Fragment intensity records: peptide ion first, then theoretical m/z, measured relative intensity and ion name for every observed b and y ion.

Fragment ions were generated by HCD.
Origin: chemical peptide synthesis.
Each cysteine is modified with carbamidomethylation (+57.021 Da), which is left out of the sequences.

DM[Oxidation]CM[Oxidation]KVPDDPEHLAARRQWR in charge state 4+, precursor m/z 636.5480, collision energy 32
175.1190	20 = y1
263.0696	60 = b2
349.6190	20 = b5^2
398.5636	130 = y9^3
423.1003	30 = b3
472.2703	20 = y7^2
473.9287	999 = y11^3
512.2711	170 = y12^3
528.8123	50 = y8^2
570.1357	20 = b4
582.9643	260 = y14^3
597.3418	100 = y9^2
658.6854	20 = y16^3
661.8631	30 = y10^2
698.2307	30 = b5
707.6972	20 = y17^3
710.3895	230 = y11^2
761.0408	30 = y18^3
767.9029	50 = y12^2
797.2991	40 = b6
825.4164	30 = y13^2
873.9427	140 = y14^2
923.4770	10 = y15^2
1124.4056	20 = b9

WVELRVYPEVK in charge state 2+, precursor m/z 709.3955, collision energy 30
147.1128	350 = y1
246.1812	639 = y2
286.1550	110 = b2
415.1976	40 = b3
472.2766	310 = y4
473.7609	30 = b7^2
502.3004	100 = y8^2
522.2873	40 = b8^2
566.8217	50 = y9^2
586.8086	100 = b9^2
616.3559	50 = y10^2
635.3399	50 = y5
636.3428	50 = b10^2
684.3828	50 = b5
734.4083	20 = y6
783.4512	70 = b6
890.5094	30 = y7
946.5145	430 = b7
1003.5935	70 = y8
1043.5673	20 = b8
1132.6361	260 = y9
1172.6099	999 = b9
1231.7045	70 = y10
1271.6783	320 = b10

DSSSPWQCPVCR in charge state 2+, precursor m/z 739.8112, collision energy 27
175.1190	50 = y1
203.0663	80 = b2
290.0983	20 = b3
335.1496	70 = y2
377.1303	30 = b4
474.1831	20 = b5
503.2233	30 = y7^2
531.2708	340 = y4
551.7497	999 = y8^2
595.2657	170 = y9^2
638.7817	20 = y10^2
660.2624	20 = b6
691.3015	430 = y5
788.3210	30 = b7
819.3600	240 = y6
948.3516	30 = b8
1005.4393	120 = y7
1102.4921	519 = y8
1189.5242	40 = y9
1276.5562	20 = y10

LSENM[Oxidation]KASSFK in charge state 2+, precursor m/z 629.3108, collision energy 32
147.1128	709 = y1
201.1234	360 = b2
294.1812	370 = y2
330.1660	130 = b3
381.2133	440 = y3
407.7100	50 = y7^2
464.7315	340 = y8^2
468.2453	829 = y4
529.2527	170 = y9^2
539.2824	919 = y5
572.7688	999 = y10^2
667.3774	40 = y6
719.3392	70 = b6
790.3763	80 = b7
877.4084	60 = b8
928.4557	659 = y8
1057.4983	430 = y9
1144.5303	579 = y10

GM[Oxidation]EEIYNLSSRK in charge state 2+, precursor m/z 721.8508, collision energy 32
147.1128	20 = y1
205.0641	350 = b2
303.2139	30 = y2
334.1067	230 = b3
390.2459	90 = y3
434.2378	20 = y7^2
463.1493	270 = b4
477.2780	330 = y4
490.7798	40 = y8^2
555.3011	50 = y9^2
576.2334	60 = b5
590.3621	190 = y5
619.8224	130 = y10^2
693.3401	30 = y11^2
704.4050	450 = y6
867.4683	999 = y7
966.4237	10 = b8
980.5524	400 = y8
1109.5950	220 = y9
1238.6376	270 = y10

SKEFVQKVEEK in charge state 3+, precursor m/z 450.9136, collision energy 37
147.1128	688 = y1
216.1343	611 = b2
252.6368	22 = y4^2
276.1554	766 = y2
316.6843	44 = y5^2
345.1768	411 = b3
360.1898	11 = b6^2
380.7136	33 = y6^2
405.1980	533 = y3
430.2478	122 = y7^2
492.2453	377 = b4
503.7820	122 = y8^2
504.2664	999 = y4
568.3033	89 = y9^2
591.3137	155 = b5
632.3614	599 = y5
719.3723	44 = b6
760.4199	233 = y6
847.4672	11 = b7
859.4883	189 = y7
1006.5568	33 = y8

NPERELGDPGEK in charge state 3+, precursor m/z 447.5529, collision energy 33
147.1128	100 = y1
215.6185	150 = y4^2
273.1319	20 = y5^2
276.1554	40 = y2
333.1768	100 = y3
430.2296	999 = y4
500.7565	20 = y9^2
545.2566	20 = y5
565.2778	30 = y10^2
602.2780	120 = y6
613.8042	40 = y11^2
626.2892	20 = b5
715.3621	10 = y7

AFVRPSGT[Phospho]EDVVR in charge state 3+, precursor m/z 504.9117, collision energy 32
175.1190	421 = y1
219.1128	421 = b2
237.6448	53 = b4^2
274.1874	281 = y2
373.2558	631 = y3
474.2823	193 = b4
488.2827	754 = y4
520.2264	88 = y9^2
598.2770	175 = y10^2
617.3253	333 = y5
647.8112	999 = y11^2
658.3671	70 = b6
715.3886	316 = b7
721.3454	210 = y12^2
1039.4456	88 = y9

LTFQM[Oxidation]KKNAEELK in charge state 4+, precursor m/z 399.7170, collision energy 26
147.1128	90 = y1
215.1390	70 = b2
260.1969	170 = y2
389.2395	20 = y3
412.2202	20 = y10^3
416.2322	20 = y7^2
461.2430	589 = y11^3
480.2797	20 = y8^2
494.9255	999 = y12^3
518.2820	20 = y4
553.7974	90 = y9^2
589.3192	30 = y5
604.3106	10 = b10^2
617.8267	150 = y10^2
668.8319	20 = b11^2
691.3608	50 = y11^2
703.3621	30 = y6

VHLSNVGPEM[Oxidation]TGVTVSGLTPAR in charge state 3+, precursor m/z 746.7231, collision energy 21
175.1190	15 = y1
237.1346	31 = b2
343.2088	261 = y3
350.2187	15 = b3
400.7349	31 = y8^2
437.2507	15 = b4
444.2565	277 = y4
451.2587	77 = y9^2
467.2431	31 = b9^2
500.7929	15 = y10^2
540.7607	61 = b10^2
551.2936	31 = b5
557.3406	123 = y5
579.8275	15 = y12^2
591.2846	77 = b11^2
614.3621	553 = y6
619.7953	200 = b12^2
650.3621	184 = b6
653.3452	31 = y13^2
669.3295	369 = b13^2
701.3940	999 = y7
707.3835	92 = b7
719.8534	338 = b14^2
766.3929	61 = y15^2
769.3876	261 = b15^2
794.9036	154 = y16^2
800.4625	323 = y8
812.9036	277 = b16^2
841.4143	92 = b17^2
844.4378	31 = y17^2
897.9564	77 = b18^2
901.5101	538 = y9
933.4789	46 = b9
948.4802	123 = b19^2
997.0066	15 = b20^2
1000.5786	77 = y10
1057.6000	92 = y11
1080.5143	31 = b10
1158.6477	46 = y12
1181.5619	31 = b11
1238.5834	31 = b12
1337.6519	92 = b13
1438.6995	15 = b14

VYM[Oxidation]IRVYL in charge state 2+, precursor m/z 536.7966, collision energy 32
132.1019	400 = y1
263.1390	190 = b2
295.1652	130 = y2
340.1834	150 = b5^2
405.7307	120 = y6^2
410.1744	70 = b3
487.2624	100 = y7^2
550.3348	180 = y4
663.4188	450 = y5
679.3596	220 = b5
778.4280	140 = b6
810.4542	999 = y6
973.5176	370 = y7

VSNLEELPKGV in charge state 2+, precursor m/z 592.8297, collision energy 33
118.0863	30 = y1
175.1077	20 = y2
187.1077	130 = b2
301.1506	160 = b3
303.2027	90 = y3
400.2554	999 = y4
414.2347	50 = b4
513.3395	160 = y5
642.3821	130 = y6
771.4247	240 = y7
884.5088	110 = y8
998.5517	120 = y9
1085.5837	130 = y10